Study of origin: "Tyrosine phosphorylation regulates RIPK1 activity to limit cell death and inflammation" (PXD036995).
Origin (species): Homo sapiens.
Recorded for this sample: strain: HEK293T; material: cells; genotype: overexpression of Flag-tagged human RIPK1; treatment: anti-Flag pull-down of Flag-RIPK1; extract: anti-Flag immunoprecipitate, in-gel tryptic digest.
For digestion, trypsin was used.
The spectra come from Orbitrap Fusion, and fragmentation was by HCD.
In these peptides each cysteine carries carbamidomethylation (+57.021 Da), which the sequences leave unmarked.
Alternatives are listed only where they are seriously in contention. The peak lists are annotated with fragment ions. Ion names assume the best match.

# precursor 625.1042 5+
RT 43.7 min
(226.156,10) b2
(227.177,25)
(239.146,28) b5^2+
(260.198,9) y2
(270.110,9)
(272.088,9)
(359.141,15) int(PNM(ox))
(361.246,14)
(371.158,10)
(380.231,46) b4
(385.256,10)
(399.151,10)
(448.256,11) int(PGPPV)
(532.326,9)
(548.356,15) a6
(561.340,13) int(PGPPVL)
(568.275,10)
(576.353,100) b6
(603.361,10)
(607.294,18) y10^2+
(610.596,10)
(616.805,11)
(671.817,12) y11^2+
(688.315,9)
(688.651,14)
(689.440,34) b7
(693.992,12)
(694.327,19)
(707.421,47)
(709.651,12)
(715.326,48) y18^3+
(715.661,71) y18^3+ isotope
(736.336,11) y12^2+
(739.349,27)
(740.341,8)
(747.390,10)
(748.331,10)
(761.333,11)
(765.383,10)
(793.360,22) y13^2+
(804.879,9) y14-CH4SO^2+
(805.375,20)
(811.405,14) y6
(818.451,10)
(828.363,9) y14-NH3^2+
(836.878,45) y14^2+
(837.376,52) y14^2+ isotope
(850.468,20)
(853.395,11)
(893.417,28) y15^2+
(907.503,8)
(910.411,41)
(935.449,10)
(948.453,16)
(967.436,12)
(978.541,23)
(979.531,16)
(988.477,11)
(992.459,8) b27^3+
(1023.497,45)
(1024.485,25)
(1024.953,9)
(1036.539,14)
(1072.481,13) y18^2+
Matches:
1. KPGPPVLSSDPNM(ox)LSNEEAGHHFEQM(ox)LK (prob. 99%)
Mods: oxidation on M13 and oxidation on M26 | Molecular formula: C134H209N37O45S2 | Precursor mass error: +6.4 ppm | Intensity explained: 51% | Bond coverage: 15 of 27 | Neutral mass: 3120.485 Da